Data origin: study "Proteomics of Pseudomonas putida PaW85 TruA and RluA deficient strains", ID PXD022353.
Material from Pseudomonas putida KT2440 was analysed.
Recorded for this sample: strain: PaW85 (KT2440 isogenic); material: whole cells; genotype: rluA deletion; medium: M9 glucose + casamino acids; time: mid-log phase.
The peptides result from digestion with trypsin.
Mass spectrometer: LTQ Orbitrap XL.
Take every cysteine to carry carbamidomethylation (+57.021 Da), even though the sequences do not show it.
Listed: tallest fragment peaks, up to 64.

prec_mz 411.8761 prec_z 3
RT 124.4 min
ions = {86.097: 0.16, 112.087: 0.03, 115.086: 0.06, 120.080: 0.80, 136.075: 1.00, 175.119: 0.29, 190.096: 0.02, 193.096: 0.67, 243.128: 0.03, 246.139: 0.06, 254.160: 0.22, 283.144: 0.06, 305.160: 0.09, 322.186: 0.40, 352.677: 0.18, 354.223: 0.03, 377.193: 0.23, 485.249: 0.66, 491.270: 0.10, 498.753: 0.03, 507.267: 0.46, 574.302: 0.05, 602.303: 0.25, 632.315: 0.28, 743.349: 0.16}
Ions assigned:
136.08 → immonium Y
120.08 → immonium F
193.10 → a_2
485.25 → y_3
507.27 → y_7^2
322.19 → y_2
175.12 → y_1
632.32 → y_4
602.30 → b_5
377.19 → b_3
254.16 → int(RP)
743.35 → y_5-NH3
305.16 → y_2-NH3
112.09 → immonium R-NH3
498.75 → y_7-NH3^2
243.13 → y_3^2
Best candidate: GYRPQFYFR (confidence 0.99)
Formula: C60H80N16O13
Matched intensity: 89%
Backbone bonds with an ion: 6 of 8
Measured neutral mass: 1232.606 Da
Residues whose order the peaks leave open: G1-Y2, P4-Q5